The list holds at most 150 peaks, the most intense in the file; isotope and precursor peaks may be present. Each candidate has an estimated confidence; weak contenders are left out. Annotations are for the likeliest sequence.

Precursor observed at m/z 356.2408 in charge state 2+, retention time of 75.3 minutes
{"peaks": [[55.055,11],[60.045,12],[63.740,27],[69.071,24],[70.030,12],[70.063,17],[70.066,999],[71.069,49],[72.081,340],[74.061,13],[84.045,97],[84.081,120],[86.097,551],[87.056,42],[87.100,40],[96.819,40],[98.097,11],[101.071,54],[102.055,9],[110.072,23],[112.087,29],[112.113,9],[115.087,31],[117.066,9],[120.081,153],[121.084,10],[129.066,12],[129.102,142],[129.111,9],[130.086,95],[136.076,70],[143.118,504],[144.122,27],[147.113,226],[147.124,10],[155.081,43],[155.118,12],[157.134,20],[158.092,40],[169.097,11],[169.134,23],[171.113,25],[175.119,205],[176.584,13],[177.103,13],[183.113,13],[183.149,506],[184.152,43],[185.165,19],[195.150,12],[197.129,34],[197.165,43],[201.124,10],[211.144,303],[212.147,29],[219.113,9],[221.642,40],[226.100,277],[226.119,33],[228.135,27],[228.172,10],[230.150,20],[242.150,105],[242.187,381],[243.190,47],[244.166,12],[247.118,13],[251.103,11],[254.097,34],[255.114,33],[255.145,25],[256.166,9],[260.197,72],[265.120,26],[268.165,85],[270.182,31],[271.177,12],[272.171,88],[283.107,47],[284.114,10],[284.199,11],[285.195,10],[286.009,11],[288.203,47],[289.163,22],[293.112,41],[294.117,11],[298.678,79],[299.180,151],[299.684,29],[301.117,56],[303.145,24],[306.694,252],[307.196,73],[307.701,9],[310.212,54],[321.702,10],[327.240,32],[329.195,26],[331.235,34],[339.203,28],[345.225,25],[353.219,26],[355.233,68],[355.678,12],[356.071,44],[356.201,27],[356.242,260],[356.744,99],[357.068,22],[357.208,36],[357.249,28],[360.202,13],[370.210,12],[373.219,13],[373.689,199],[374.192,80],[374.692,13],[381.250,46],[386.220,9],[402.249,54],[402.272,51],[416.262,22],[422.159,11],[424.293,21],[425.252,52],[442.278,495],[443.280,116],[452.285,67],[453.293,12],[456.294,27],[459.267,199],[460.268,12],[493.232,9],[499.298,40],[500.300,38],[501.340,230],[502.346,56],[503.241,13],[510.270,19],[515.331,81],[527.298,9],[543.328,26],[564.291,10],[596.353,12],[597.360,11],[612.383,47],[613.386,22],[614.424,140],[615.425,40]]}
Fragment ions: 147.113: y1 | 260.197: y2 | 331.235: y3 | 402.272: y4 | 501.340: y5 | 614.424: y6 | 211.144: b2 | 310.212: b3 | 381.250: b4 | 452.285: b5 | 129.102: y1-H2O | 130.086: y1-NH3 | 242.187: y2-H2O | 183.149: a2 | 424.293: a5 | 356.242: precursor^2 | 143.118: internal-VA-CO | 171.113: internal-VA | 242.150: internal-VAA | 256.166: internal-AAI | 284.199: internal-LVA | 355.233: internal-LVAA | 70.066: immonium P | 72.081: immonium V | 84.081: immonium K-NH3 | 86.097: immonium L/I | 71.069: immonium P isotope | 87.100: immonium L/I isotope | 144.122: internal-VA-CO isotope | 184.152: a2 isotope | 212.147: b2 isotope | 243.190: y2-H2O isotope | 356.744: precursor^2 isotope | 357.249: precursor^2 2nd isotope | 502.346: y5 isotope | 615.425: y6 isotope
What it could be:
1) PLVAAIK	99%
Elemental formula: C34H62N8O8
Matched intensity: 54%
Bond coverage: 6 of 6
Observed mass: 710.467 Da
Residues the ladder does not order: none

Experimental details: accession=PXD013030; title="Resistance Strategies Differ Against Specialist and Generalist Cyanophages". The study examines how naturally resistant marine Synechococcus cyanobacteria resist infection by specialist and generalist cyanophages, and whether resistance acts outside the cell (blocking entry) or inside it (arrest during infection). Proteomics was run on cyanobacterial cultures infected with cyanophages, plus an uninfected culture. The sample: organism: Synechococcus; treatment: uninfected. Enzyme: trypsin. Spectra were recorded on Q Exactive using HCD fragmentation.